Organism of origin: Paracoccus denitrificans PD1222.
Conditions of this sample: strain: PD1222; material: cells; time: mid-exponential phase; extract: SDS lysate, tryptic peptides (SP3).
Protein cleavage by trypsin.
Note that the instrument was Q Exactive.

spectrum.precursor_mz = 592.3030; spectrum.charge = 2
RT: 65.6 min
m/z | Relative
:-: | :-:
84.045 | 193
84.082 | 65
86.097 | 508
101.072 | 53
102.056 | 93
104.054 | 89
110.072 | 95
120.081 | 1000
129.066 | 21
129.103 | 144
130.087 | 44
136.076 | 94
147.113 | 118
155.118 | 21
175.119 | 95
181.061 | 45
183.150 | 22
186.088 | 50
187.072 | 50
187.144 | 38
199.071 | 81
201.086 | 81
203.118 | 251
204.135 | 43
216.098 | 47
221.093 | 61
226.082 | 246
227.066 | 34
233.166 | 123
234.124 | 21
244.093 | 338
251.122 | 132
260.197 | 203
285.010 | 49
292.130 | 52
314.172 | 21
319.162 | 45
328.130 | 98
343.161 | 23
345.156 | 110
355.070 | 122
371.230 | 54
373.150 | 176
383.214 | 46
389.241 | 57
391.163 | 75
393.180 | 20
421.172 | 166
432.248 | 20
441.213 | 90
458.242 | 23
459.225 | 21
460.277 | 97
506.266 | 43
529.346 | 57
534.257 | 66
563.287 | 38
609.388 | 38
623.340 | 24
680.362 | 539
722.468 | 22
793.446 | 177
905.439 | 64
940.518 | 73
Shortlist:
1. ENFIGYAEIK, 99%
PTMs: none
Formula: C55H82N12O17
Calculated mass: 1182.5921 Da
Explained intensity: 68%
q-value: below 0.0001
Protein's organism: Paracoccus denitrificans
Stretches of unproven order: E1-N2
Assigned peaks: 120.081 is imm. F, 680.362 is y6, 86.097 is imm. L/I, 244.093 is b2, 226.082 is b2-18, 260.197 is y2, 84.045 is imm. E-18, 793.446 is y7, 373.150 is b3-18, 421.172 is internal GYAE, 129.103 is y1-18, 147.113 is y1, 460.277 is y4, 136.076 is imm. Y, 102.056 is a1, 201.086 is internal AE, 391.163 is b3, 940.518 is y8, 84.082 is imm. K-17, 221.093 is internal GY, 389.241 is y3, 371.230 is y3-18, 292.130 is internal GYA, 216.098 is a2, 130.087 is y1-17, 227.066 is b2-17, 623.340 is y5, 314.172 is internal AEI